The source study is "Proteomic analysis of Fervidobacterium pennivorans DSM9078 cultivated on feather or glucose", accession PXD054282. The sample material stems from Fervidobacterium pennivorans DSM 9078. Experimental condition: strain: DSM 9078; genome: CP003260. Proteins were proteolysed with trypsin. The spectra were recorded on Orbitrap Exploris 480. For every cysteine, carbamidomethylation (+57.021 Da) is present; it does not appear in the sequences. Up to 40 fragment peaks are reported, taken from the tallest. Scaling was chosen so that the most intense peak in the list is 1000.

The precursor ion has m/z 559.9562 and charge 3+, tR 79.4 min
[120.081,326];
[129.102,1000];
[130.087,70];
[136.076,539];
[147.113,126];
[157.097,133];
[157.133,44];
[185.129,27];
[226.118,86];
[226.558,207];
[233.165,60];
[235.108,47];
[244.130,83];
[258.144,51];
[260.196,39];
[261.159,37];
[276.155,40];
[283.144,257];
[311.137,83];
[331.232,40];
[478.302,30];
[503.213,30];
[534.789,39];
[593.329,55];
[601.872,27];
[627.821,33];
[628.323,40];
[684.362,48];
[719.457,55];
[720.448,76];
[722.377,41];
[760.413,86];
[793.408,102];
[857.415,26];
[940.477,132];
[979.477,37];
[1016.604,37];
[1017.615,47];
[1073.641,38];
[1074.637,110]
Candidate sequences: {"YFIADKFAEGFIEK": "almost certain, 99%"}
Modified residues: none
Formula: C82H116N16O22
Share of listed intensity explained: 72%
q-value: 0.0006
From protein: Fucose isomerase (Ferpe_1230, H9UCS5)
Location: 231-244
Organism: Fervidobacterium pennivorans
Observed mass: 1676.847 Da
Annotated peaks: immonium F 120.081; y(1)-H2O 129.102; y(1)-NH3 130.087; immonium Y 136.076; y(1) 147.113; internal-IA-CO 157.133; internal-IA 185.129; internal-FI-CO 233.165; y(2)-H2O 258.144; internal-FI 261.159; y(2) 276.155; a(2) 283.144; b(2) 311.137; y(9)++ 534.789; y(5) 593.329; y(11)++ 627.821; y(11)++ iso1 628.323; y(12)++ 684.362; y(6) 722.377; y(7) 793.408; y(8) 940.477
Apparently also in the isolation window: GVSDDKGPSIGALFALK, 3+, precursor 558.97. Ions: b(2) 157.097; b(3) 244.130; y(2) 260.196; y(3) 331.232; y(4) 478.302; y(11) 1073.641